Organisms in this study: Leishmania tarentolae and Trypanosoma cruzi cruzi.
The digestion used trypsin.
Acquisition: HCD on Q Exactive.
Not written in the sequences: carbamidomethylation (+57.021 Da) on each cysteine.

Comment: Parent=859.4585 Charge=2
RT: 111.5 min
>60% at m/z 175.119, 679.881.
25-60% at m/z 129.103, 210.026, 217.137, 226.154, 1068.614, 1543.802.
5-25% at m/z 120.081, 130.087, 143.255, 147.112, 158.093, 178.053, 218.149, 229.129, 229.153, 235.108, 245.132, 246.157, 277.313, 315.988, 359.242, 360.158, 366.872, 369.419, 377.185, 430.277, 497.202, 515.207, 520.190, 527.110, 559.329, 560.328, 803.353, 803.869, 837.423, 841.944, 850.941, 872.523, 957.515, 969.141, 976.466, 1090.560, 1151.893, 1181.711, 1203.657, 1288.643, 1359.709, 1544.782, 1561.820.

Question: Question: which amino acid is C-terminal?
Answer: Residue: arginine (R).

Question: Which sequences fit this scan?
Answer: MIDCIGRETLVAIAR
Estimated probability: 99%

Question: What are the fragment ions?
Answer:
175.119,y1
679.881,y12^2
217.137,a2
1068.614,y10-NH3
1543.802,b14
229.129,y2-NH3
430.277,y4
520.190,b4
1288.643,b11
850.941,p-NH3^2
158.093,y1-NH3
246.157,y2
872.523,y8
359.242,y3
360.158,b3
1181.711,y11-NH3
245.132,b2

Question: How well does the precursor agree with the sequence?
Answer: With a calculated m/z of 859.4580, the error comes to +0.6 ppm.